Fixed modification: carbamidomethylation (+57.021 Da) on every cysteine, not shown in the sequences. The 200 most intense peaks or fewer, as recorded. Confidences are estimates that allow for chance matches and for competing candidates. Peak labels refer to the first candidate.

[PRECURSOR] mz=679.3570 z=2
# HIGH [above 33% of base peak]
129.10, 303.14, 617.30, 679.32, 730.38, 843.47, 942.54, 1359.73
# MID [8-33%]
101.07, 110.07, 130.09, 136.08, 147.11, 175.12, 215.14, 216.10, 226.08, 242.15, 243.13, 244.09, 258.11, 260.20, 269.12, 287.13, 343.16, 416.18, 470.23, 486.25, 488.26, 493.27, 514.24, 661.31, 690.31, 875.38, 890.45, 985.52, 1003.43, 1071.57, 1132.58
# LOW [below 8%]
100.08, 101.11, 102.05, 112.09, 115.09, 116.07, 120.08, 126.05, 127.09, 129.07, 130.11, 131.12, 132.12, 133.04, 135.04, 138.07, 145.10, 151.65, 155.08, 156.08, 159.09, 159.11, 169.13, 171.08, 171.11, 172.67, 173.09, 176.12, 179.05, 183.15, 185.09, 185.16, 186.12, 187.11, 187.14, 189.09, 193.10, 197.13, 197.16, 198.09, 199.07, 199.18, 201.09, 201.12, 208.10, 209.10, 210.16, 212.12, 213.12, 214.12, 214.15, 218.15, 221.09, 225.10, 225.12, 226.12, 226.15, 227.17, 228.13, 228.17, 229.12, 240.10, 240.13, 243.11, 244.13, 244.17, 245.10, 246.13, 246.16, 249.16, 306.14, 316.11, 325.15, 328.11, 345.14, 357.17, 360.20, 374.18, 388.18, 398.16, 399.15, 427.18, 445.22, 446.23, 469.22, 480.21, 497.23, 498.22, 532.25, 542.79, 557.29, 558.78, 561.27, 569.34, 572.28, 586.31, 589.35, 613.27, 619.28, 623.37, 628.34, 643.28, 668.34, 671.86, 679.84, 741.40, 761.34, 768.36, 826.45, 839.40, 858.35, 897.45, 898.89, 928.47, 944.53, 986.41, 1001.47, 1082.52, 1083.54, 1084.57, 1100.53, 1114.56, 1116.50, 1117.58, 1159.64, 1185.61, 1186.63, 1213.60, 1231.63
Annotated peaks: 843.47 is y7 | 730.38 is y6 | 617.30 is y5 | 942.54 is y8 | 416.18 is b4 | 488.26 is y4 | 175.12 is y1 | 343.16 is internal NEV | 269.12 is b3-H2O | 287.13 is b3 | 101.07 is imm. Q | 246.16 is y2 | 145.10 is a2 | 173.09 is b2 | 325.15 is internal NEV-H2O | 345.14 is internal TNE | 388.18 is a4 | 155.08 is b2-H2O | 497.23 is b5-H2O | 360.20 is y3 | 102.05 is imm. E | 1185.61 is y10 | 399.15 is b4-NH3 | 826.45 is y7-NH3 | 398.16 is b4-H2O | 498.22 is b5-NH3 | 176.12 is y1 isotope | 112.09 is imm. R-NH3
First choice: ATNEVLLEQNAR - confident, 99%
Mods: none; Molecular formula: C56H96N18O21; Calculated mass: 1356.6997 Da; Precursor mass error: -0.2 ppm; Share of listed intensity explained: 34%; Bonds covered: 10 of 11; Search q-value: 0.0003; Protein match: C3H1-type domain-containing protein (NEMVEDRAFT_v1g242949, A7S573); Protein positions: 220-231; Taxon: Nematostella vectensis; Residues whose order the peaks leave open: A1-T2

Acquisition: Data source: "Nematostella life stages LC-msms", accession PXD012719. In terms of species, the sample is from Nematostella vectensis. enzyme=trypsin. Run on Q Exactive. The peak lists were processed by MaxQuant, which moves fragments of known charge to their 1+ m/z.